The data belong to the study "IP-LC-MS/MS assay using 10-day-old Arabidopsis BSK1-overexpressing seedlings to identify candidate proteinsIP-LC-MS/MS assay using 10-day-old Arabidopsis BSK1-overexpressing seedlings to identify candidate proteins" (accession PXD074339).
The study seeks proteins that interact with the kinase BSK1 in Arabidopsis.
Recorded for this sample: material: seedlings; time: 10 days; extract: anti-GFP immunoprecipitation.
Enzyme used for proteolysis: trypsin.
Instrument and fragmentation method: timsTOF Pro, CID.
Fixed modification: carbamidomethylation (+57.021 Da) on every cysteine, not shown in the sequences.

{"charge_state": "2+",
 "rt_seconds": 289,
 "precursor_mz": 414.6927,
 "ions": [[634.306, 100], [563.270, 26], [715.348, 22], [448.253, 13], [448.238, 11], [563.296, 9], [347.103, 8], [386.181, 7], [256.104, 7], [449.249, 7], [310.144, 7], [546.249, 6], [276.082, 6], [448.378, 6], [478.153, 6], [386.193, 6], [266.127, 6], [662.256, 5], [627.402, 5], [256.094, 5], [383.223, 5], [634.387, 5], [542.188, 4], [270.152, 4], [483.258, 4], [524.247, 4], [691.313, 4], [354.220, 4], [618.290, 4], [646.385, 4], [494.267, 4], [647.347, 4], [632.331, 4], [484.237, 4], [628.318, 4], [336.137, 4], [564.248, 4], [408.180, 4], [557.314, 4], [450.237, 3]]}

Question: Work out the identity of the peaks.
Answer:
- y3, 448.238
- y4, 563.270
- y5, 634.306
- y6++, 386.181
- b3, 266.127
- y4-NH3, 546.249
- int ADC, 347.103

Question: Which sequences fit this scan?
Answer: GHADCLR
Estimated confidence: 90%

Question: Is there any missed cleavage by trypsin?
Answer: Zero missed sites.

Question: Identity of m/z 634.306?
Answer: The ion y5 accounts for m/z 634.306: the last 5 residues (ADCLR), charge 1+.